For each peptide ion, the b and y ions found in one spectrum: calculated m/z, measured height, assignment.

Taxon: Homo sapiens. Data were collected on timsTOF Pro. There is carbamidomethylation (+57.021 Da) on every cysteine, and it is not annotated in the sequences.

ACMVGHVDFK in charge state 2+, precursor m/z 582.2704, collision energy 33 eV
294.181	335	y2
519.205	999	b5
645.336	586	y5
702.357	496	y6
801.425	425	y7
870.360	664	b8
932.466	451	y8
1092.496	419	y9

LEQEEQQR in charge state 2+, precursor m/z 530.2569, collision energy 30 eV
431.236	999	y3
560.279	897	y4
689.321	862	y5
817.380	914	y6
946.422	563	y7

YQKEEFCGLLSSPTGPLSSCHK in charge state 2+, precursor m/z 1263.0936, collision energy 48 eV
678.309	670	b5
731.350	779	y6
885.425	621	y8
1083.525	670	y10
1155.514	962	b9
1170.557	865	y11
1257.589	999	y12
1268.598	670	b10
1370.673	962	y13
1442.662	682	b12

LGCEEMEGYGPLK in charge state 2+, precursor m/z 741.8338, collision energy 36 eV
331.143	846	b3
357.250	765	y3
414.271	612	y4
460.186	427	b4
577.334	379	y5
589.229	749	b5
634.356	749	y6
720.269	741	b6
763.398	370	y7
849.312	411	b7
894.439	999	y8
1023.482	741	y9
1152.524	395	y10
1369.576	572	y12

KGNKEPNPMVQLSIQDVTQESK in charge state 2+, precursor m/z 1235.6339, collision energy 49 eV
557.304	527	b5
806.389	845	y7
934.448	714	y8
996.493	900	b9
1047.532	999	y9
1134.564	823	y10

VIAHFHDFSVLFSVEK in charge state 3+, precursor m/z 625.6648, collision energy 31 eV
410.709	479	b7 2+
462.256	299	y4
527.759	306	b9 2+
609.324	222	y5
705.383	513	b6
722.408	999	y6
796.399	191	y13 2+
820.410	283	b7
821.477	253	y7
831.917	432	y14 2+
908.509	253	y8
1054.510	280	b9
1055.577	256	y9
1153.579	199	b10
1170.604	172	y10
1266.663	69	b11
1307.663	165	y11

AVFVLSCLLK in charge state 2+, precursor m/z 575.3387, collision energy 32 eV
318.181	999	b3
620.344	509	y5
733.428	792	y6
777.396	763	b7
832.496	594	y7
979.565	707	y8

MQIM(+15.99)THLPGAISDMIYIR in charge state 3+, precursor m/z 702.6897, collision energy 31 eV
348.199	856	y5 2+
436.212	526	b7 2+
451.266	449	y3
484.738	545	b8 2+
548.768	717	b10 2+
564.350	363	y4
618.326	818	y11 2+
648.826	645	b12 2+
674.868	421	y12 2+
695.391	650	y5
706.339	411	b13 2+
743.398	593	y13 2+
758.332	339	b6
810.418	344	y6
867.439	640	y15 2+
871.416	268	b7
897.450	683	y7
923.981	999	y16 2+
1010.534	521	y8
1081.571	229	y9
1096.528	225	b10
1138.593	205	y10
1209.612	564	b11
1235.645	301	y11

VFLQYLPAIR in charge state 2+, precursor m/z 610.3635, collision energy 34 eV
247.144	211	b2
288.203	228	y2
359.240	278	y3
360.228	312	b3
456.293	845	y4
488.287	181	b4
569.377	930	y5
651.350	159	b5
732.440	806	y6
860.499	999	y7
861.487	268	b7
973.583	969	y8
1120.651	109	y9

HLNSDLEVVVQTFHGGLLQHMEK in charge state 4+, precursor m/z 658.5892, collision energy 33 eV
251.150	410	b2
365.193	130	b3
407.196	438	y3
544.255	226	y4
567.252	564	b5
575.295	392	y10 2+
648.830	266	y11 2+
680.336	235	b6
699.353	257	y12 2+
763.383	193	y13 2+
785.397	374	y6
809.379	999	b7
810.412	160	b14 2+
812.917	287	y14 2+
862.451	299	y15 2+
867.434	232	b16 2+
908.447	429	b8
911.985	420	y16 2+
955.503	269	y8
1007.516	266	b9
1012.524	253	y9
1149.583	250	y10
1247.642	166	y22 2+
1296.652	356	y11
1397.699	85	y12

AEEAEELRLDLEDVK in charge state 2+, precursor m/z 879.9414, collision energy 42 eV
246.181	999	y2
330.130	928	b3
401.167	881	b4
490.251	564	y4
530.209	141	b5
603.335	964	y5
659.252	540	b6
831.446	470	y7
928.437	729	b8
1041.521	881	b9
1156.548	905	b10
1229.674	576	y10
1513.702	764	b13

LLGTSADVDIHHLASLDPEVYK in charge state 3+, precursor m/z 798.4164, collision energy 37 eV
409.245	162	y3
543.314	698	b6
630.323	999	b12 2+
635.340	426	y5
636.335	698	y11 2+
761.407	573	y13 2+
950.483	191	y8
961.486	918	y17 2+
1021.520	330	y9
1084.037	713	y20 2+

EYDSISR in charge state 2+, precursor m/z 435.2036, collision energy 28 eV
262.151	798	y2
375.235	749	y3
462.267	870	y4
577.294	999	y5
740.357	653	y6